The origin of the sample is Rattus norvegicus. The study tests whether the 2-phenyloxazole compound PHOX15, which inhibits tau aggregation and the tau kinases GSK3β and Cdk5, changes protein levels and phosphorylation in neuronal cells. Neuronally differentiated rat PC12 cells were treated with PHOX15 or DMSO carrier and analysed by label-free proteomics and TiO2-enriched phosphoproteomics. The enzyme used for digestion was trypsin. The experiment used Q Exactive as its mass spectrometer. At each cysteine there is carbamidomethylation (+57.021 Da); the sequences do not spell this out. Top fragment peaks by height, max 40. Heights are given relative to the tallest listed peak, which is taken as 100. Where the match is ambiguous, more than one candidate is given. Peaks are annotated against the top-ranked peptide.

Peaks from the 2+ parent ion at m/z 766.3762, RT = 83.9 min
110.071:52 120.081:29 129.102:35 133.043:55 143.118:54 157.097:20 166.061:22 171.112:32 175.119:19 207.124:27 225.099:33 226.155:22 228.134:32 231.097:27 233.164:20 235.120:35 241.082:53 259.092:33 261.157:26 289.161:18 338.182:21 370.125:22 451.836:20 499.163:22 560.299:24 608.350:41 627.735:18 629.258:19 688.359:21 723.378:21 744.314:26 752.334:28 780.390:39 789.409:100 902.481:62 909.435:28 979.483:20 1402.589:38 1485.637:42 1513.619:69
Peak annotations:
129.102 y1-H2O
231.097 a2
241.082 b2-H2O
259.092 b2
261.157 y2
370.125 b3-H2O
499.163 b4-H2O
560.299 y5
688.359 y6
789.409 y7
902.481 y8
Plausible peptides:
#1 EEEELITQGELNK [very strong, 99%]
Modified residues: none; Formula: C64H106N16O27; Mass error: -2.3 ppm; Intensity explained: 32%; Backbone bonds with an ion: 6 of 12; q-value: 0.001; Protein match: Acyl-CoA thioesterase 9 (Acot9, F7ETS0); Location: 231-243; Protein's organism: Rattus norvegicus; Observed mass: 1530.738 Da; Residues the ladder does not order: E3-L5, G9-L11, N12-K13
Probable co-eluting peptide: AVGLISHVLEQNQEGDAAYRK/3 at m/z 766.73, with b2 171.112, b3 228.134, y5 608.350, y6 723.378, y8 909.435